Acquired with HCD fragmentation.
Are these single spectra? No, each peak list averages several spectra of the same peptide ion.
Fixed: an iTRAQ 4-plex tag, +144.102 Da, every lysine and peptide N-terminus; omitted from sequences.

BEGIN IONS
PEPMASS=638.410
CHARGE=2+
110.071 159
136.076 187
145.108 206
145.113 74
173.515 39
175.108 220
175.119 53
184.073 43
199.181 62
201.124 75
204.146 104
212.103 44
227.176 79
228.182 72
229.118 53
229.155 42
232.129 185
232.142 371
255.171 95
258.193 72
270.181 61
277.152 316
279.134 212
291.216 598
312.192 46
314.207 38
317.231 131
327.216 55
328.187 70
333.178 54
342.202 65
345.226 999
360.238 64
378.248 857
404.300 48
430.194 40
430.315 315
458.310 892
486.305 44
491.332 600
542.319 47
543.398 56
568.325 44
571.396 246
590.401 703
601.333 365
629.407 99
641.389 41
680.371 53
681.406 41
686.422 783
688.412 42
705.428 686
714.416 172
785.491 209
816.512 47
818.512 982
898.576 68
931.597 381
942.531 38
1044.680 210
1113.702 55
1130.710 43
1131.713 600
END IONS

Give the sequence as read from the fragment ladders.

The precursor ion (m/z 638.410, charge 2+) has a neutral mass of 1274.805 Da.

The y series goes from the C-terminus, and its starting value is water plus a proton (19.018):
y1 291.216: +272.198 = K(+144.10)
y2 378.248: +87.032 = S
y3 491.332: +113.084 = L/I
y4 590.401: +99.069 = V
y5 705.428: +115.027 = D
y6 818.512: +113.084 = L/I
y7 931.597: +113.085 = L/I
y8 1044.680: +113.083 = L/I
From the last y ion to the whole peptide (MH+): 231.13 = S with the terminal +144.10

b ladder as read from the N-terminus, with a proton (1.007) as the base:
b1 232.142: +231.135 = S with the terminal +144.10
b2 345.226: +113.084 = L/I
b3 458.310: +113.084 = L/I
b4 571.396: +113.086 = L/I
b5 686.422: +115.026 = D
b6 785.491: +99.069 = V
b7 898.576: +113.085 = L/I
Remainder from the last b ion to MH+ minus water: 359.23 = a gap that may be K(+144.10) + S (this step gives no order)

Sequence matched: SLILDVLSK (theoretical mass 1274.805 Da). The masses do not tell L from I, so that choice is not read from the ladders.

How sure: confident, 99%
Labelled peaks: 291.216 y1 | 378.248 y2 | 491.332 y3 | 590.401 y4 | 705.428 y5 | 818.512 y6 | 931.597 y7 | 1044.680 y8 | 232.142 b1 | 345.226 b2 | 458.310 b3 | 571.396 b4 | 686.422 b5 | 785.491 b6 | 898.576 b7 | 360.238 y2-H2O | 327.216 b2-H2O | 204.146 a1 | 317.231 a2 | 430.315 a3 | 543.398 a4 | 629.407 prec-H2O^2 | 199.181 internal LI-CO | 201.124 internal LS | 227.176 internal LI | 229.118 internal LD | 328.187 internal LDV | 342.202 internal ILD | 145.108 intact tag